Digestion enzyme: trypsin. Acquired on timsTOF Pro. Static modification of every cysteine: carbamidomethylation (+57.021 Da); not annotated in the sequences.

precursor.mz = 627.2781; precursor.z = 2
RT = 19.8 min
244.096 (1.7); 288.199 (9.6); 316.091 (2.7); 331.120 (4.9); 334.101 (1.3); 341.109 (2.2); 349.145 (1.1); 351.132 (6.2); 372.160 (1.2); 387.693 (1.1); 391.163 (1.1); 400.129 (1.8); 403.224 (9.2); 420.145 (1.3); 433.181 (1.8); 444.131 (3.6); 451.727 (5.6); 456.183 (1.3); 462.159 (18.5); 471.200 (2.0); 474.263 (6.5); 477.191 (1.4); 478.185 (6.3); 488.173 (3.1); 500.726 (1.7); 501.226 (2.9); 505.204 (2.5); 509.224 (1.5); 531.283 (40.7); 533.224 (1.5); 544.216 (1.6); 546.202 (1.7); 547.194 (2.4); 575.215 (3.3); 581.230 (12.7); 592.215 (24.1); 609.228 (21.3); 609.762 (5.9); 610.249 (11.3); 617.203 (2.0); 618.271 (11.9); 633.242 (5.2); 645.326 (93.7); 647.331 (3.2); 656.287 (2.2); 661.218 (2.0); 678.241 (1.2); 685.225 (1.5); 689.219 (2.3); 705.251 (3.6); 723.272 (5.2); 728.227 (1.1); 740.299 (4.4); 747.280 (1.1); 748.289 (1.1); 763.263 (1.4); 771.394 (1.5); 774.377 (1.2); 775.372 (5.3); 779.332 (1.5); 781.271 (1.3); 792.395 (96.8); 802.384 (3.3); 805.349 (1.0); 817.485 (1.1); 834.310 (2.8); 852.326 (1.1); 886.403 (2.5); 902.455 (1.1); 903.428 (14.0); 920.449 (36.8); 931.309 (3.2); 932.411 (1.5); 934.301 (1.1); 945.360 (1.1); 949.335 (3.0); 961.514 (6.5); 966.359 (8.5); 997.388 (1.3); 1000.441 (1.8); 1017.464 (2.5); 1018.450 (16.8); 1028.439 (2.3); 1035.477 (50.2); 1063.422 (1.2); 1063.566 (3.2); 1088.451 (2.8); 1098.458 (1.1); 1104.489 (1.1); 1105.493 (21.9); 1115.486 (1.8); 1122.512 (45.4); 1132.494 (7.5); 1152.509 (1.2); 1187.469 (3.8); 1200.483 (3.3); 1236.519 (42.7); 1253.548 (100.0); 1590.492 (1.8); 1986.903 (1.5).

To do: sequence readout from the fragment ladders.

Taking the precursor at m/z 627.2781 with its charge of 2+, we get a neutral mass of 1252.542 Da.

Here is the y series, read from the C-terminus and starting from water plus a proton (19.018):
y2 288.199: +269.181 = possibly L/I + R (order not shown)
y3 403.224: +115.025 = D
y4 474.263: +71.039 = A
y5 531.283: +57.020 = G
y6 645.326: +114.043 = N
y7 792.395: +147.069 = F
y8 920.449: +128.054 = Q
y9 1035.477: +115.028 = D
y10 1122.512: +87.035 = S
Gap from the last y ion to MH+: 131.04 = M

b series, read from the N-terminus, beginning at a proton (1.007):
b(n) 334.101: +333.094 = an unassigned stretch
b(n) 462.159: +128.058 = Q
b(n) 609.228: +147.069 = F
b(n) 723.272: +114.044 = N
b(n) 966.359: +243.087 = possibly D + Q, or E + N, or G + W (order not shown)
From the final b ion to the full peptide (MH+, water subtracted): 269.18 = possibly L/I + R (order not shown)

From these steps alone: MSDQFNGAD(269.181 Da).

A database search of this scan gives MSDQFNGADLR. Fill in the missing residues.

The gap of 269.181 is LR, calculated 269.185.
Its calculated mass is 1252.551 Da, and the precursor gives 1252.542.

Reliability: 99%
Fragment matches:
* 288.20 = y2+
* 316.09 = b3-H2O+
* 331.12 = internal SDQ
* 334.10 = b3+
* 387.69 = y7-H2O++
* 403.22 = y3+
* 451.73 = y8-H2O++
* 462.16 = b4+
* 474.26 = y4+
* 531.28 = y5+
* 581.23 = a5+
* 609.23 = b5+
* 618.27 = precursor-H2O++
* 645.33 = y6+
* 705.25 = b6-H2O+
* 723.27 = b6+
* 763.26 = b7-NH3+
* 774.38 = y7-H2O+
* 775.37 = y7-NH3+
* 792.40 = y7+
* 834.31 = b8-NH3+
* 902.46 = y8-H2O+
* 903.43 = y8-NH3+
* 920.45 = y8+
* 949.34 = b9-NH3+
* 966.36 = b9+
* 1017.46 = y9-H2O+
* 1018.45 = y9-NH3+
* 1035.48 = y9+
* 1104.49 = y10-H2O+
* 1105.49 = y10-NH3+
* 1122.51 = y10+
* 1253.55 = precursor+